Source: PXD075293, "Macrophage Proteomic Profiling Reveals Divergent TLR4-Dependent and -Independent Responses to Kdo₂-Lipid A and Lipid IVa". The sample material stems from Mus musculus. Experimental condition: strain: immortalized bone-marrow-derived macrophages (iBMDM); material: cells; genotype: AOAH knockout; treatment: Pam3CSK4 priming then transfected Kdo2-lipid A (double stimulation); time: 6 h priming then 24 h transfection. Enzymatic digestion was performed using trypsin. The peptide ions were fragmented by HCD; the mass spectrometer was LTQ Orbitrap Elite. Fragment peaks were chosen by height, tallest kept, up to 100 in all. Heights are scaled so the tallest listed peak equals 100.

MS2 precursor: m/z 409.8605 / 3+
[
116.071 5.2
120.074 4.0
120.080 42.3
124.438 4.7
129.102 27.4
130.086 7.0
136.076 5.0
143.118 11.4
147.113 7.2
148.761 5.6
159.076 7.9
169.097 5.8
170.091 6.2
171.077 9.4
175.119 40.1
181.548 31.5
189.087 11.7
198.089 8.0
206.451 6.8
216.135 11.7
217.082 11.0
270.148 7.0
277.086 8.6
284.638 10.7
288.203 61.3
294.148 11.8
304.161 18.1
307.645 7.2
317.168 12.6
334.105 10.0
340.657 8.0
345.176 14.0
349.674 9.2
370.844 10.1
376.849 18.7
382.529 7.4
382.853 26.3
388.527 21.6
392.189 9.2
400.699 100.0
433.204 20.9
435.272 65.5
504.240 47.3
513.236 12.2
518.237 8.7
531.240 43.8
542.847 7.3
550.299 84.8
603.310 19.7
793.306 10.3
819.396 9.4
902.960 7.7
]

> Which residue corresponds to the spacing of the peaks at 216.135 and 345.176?
Measured gap 129.041 versus residue mass 129.043: a match to glutamate (E).

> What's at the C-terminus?
It is arginine (R).

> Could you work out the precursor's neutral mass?
Computed: 1226.560 Da. Method: (m/z − 1.00728) × 3.

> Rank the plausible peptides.
* KSEGEM(ox)DFLR [secure]

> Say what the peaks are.
175.119 → y1 +R
288.203 → y2 +L
435.272 → y3 +F
550.299 → y4 +D
216.135 → b2 +KS
345.176 → b3 +E
531.240 → b5 +GE
793.306 → b7 +M(ox)D
340.657 → y5-NH3(2+)
819.396 → y7-CH4SO
513.236 → b5-H2O
388.527 → p-CH4SO(3+)
189.087 → SE-CO internal
217.082 → SE internal
277.086 → EM(ox) internal
334.105 → GEM(ox) internal
120.080 → Imm-F

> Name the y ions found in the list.
y1, y2, y3 and y4.

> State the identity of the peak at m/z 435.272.
The ion observed at m/z 435.272 is y3. It represents the last 3 residues (FLR), charge 1+.

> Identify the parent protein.
Eukaryotic translation initiation factor 3 subunit L (Eif3l, Q8QZY1), residues 207 to 216.